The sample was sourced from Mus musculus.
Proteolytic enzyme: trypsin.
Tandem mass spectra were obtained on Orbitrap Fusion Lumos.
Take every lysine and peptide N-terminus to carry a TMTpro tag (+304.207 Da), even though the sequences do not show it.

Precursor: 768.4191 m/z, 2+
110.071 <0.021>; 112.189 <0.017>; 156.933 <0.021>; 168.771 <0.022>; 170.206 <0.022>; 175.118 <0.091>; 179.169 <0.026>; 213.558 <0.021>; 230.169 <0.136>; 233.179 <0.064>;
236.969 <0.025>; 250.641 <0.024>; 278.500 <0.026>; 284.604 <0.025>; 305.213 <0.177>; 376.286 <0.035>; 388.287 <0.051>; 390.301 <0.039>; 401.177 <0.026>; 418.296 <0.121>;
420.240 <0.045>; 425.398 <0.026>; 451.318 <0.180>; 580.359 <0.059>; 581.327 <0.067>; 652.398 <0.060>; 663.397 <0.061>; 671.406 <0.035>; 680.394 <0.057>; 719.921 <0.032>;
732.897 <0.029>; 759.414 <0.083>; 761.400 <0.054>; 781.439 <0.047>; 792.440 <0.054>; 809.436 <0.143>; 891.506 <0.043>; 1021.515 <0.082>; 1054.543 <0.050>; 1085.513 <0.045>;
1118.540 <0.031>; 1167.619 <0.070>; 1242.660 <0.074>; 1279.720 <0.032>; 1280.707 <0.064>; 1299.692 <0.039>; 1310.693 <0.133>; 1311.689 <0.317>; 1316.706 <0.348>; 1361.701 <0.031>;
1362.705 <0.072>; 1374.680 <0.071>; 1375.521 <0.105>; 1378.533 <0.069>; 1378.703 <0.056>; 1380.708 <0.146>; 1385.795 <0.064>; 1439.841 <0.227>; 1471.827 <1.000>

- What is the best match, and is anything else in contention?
  LM[Dioxidation]VEM[Oxidation]EK (prob. 0.90)

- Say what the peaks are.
  451.318 y1+
580.359 y2+
1118.540 y6+
418.296 b1+
581.327 b2+
680.394 b3+
809.436 b4+
1085.513 b6+
663.397 y3-CH4SO+
792.440 y4-CH4SO+
891.506 y5-CH4SO+
1054.543 y6-CH4SO+
1021.515 b6-CH4SO+
390.301 a1+
652.398 a3+
781.439 a4+
759.414 precursor-H2O++
305.213 tag ion

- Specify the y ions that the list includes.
  y1, y2 and y6.

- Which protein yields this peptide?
  Creatine kinase M-type (Ckm, P07310), residues 359 to 365.